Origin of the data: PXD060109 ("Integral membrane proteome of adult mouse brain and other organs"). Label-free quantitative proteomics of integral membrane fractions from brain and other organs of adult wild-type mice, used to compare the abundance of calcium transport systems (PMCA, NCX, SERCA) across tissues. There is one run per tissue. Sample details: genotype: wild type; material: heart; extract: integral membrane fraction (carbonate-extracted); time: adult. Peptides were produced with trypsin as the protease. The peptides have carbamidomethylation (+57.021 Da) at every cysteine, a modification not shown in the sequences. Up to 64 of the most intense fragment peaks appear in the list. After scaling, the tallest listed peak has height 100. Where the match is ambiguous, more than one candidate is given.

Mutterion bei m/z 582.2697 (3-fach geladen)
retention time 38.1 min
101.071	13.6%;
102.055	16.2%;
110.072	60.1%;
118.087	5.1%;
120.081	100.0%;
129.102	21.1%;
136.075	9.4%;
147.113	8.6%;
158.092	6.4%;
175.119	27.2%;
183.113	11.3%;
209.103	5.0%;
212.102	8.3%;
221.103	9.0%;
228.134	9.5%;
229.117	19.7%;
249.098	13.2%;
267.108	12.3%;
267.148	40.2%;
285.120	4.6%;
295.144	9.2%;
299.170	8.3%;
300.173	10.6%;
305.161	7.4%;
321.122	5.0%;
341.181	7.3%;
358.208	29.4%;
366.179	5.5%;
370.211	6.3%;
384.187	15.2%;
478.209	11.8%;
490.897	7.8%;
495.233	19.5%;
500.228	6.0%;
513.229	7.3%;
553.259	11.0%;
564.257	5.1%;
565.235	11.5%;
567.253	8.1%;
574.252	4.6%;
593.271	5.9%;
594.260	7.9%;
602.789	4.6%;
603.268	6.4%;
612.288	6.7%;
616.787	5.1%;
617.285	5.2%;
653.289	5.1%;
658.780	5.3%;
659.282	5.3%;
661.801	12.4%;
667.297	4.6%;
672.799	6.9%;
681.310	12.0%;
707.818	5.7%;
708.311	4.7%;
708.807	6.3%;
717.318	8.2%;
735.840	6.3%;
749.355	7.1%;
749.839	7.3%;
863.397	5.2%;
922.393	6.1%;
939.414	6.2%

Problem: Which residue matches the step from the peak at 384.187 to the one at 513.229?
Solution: The difference is 129.042, which corresponds to glutamate (E), residue mass 129.043.

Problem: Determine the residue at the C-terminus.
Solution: Valine, written V.

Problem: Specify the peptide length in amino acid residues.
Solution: It contains 14 residues.

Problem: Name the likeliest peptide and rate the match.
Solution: {"FFQHANHNHVEHEV": "very high, 99%"}

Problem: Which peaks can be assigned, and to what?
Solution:
101.071 immonium Q
102.055 immonium E
110.072 immonium H
118.087 y1
120.081 immonium F
209.103 internal-HA
229.117 y2-H2O
249.098 internal-EH-H2O
267.108 internal-EH
267.148 a2
295.144 b2
366.179 y3-H2O
384.187 y3
513.229 y4
567.253 b9++
593.271 y10++
616.787 b10++
617.285 b10++ isotope
653.289 y11-NH3++
661.801 y11++
672.799 b11-NH3++
681.310 b11++
717.318 y12-NH3++
749.355 y6
749.839 b12++
863.397 y7

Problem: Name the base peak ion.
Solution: Ion immonium F is the peak at m/z 120.081: the immonium ion of phenylalanine.

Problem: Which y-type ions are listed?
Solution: y1, y3, y4, y6, y7, y10 and y11.

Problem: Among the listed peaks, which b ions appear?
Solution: b2, b9, b10, b11 and b12.